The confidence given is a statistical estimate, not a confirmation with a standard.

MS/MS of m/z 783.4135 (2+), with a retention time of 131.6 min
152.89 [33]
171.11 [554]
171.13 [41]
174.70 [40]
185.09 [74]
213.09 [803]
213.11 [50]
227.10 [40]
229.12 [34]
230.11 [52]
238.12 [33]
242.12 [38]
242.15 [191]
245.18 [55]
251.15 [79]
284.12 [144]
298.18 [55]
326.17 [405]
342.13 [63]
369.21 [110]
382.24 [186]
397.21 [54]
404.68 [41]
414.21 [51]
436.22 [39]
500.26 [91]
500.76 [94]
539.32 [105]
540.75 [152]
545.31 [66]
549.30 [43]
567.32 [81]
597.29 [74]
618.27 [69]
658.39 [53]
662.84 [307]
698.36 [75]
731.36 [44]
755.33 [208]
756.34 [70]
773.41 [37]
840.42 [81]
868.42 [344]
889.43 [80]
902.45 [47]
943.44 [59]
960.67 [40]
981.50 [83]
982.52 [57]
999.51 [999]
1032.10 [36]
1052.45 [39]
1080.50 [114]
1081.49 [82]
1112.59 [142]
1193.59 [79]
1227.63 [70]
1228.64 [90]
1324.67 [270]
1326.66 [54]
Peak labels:
b(2)	171.11
internal-PD-CO	185.09
internal-PD	213.09
internal-PE	227.10
internal-DL	229.12
b(3)	242.15
y(2)	245.18
internal-HL	251.15
internal-APD	284.12
internal-PDL	326.17
internal-PED	342.13
y(3)	382.24
internal-LAPD	397.21
internal-LYH	414.21
b(5)-H2O	436.22
y(8)²⁺	500.26
y(8)²⁺+i	500.76
a(6)	539.32
y(4)	545.31
b(6)-H2O	549.30
b(6)	567.32
internal-PEDLY	618.27
y(5)	658.39
y(11)²⁺	662.84
y(12)²⁺	698.36
internal-PEDLYH	755.33
y(6)	773.41
y(7)	902.45
y(8)-H2O	981.50
y(8)	999.51
y(9)	1112.59
y(10)	1227.63
y(10)+i	1228.64
y(11)	1324.67
Candidates:
1) GLAPDLPEDLYHLI, probability 0.60
2) GLAPDIPEDLYHLI, probability 0.35
Leucine and isoleucine cannot be told apart here.
Observed mass: 1564.812 Da

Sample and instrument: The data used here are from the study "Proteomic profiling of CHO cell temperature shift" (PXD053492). The sample material stems from Cricetulus griseus. enzyme=trypsin. Run on Orbitrap Eclipse, fragmented with HCD.